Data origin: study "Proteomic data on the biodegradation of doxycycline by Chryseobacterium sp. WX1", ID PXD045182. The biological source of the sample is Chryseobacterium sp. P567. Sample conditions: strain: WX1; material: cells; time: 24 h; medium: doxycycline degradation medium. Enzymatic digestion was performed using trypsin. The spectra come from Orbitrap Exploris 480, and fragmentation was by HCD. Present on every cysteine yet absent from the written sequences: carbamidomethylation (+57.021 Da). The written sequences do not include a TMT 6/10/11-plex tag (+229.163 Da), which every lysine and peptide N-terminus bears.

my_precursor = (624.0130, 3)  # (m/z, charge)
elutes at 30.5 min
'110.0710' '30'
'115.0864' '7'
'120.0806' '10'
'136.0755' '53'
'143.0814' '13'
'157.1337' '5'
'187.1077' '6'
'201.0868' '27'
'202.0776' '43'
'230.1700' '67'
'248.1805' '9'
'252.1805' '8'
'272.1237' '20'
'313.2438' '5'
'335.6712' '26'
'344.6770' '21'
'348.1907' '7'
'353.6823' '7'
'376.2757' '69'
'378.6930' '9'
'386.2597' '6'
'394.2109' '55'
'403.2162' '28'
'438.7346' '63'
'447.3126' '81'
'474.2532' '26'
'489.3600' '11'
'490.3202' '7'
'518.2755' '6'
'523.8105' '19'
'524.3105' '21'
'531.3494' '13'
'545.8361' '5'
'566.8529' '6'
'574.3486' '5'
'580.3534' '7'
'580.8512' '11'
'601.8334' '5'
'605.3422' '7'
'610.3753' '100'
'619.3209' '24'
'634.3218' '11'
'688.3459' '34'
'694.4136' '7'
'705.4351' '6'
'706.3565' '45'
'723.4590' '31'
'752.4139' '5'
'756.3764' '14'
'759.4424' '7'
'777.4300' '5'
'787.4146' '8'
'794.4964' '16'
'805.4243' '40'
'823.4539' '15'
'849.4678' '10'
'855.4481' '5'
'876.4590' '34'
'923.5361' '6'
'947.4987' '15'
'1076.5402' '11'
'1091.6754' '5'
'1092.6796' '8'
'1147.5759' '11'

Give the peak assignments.
610.3753 [y_3]; 447.3126 [y_2]; 376.2757 [y_1]; 230.1700 [tag ion]; 136.0755 [imm. Y]; 706.3565 [b_5]; 805.4243 [b_6]; 688.3459 [b_5-18]; 876.4590 [b_7]; 723.4590 [y_4]; 201.0868 [int(AE)]; 619.3209 [b_4]; 272.1237 [int(AAE)]; 794.4964 [y_5]; 947.4987 [b_8]; 143.0814 [int(AA)]; 1076.5402 [b_9]; 1147.5759 [b_10]; 787.4146 [b_6-18]; 115.0864 [int(AA-28)]; 348.1907 [int(ALY)]; 187.1077 [int(SV)]; 518.2755 [b_3]; 923.5361 [y_6]; 777.4300 [a_6]

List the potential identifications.
SSNTSVAAEALYAK (confidence 0.99)

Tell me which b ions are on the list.
b3, b4, b5, b6, b7, b8, b9 and b10.

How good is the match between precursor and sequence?
The calculated m/z is 624.0156, so the error is -4.1 ppm.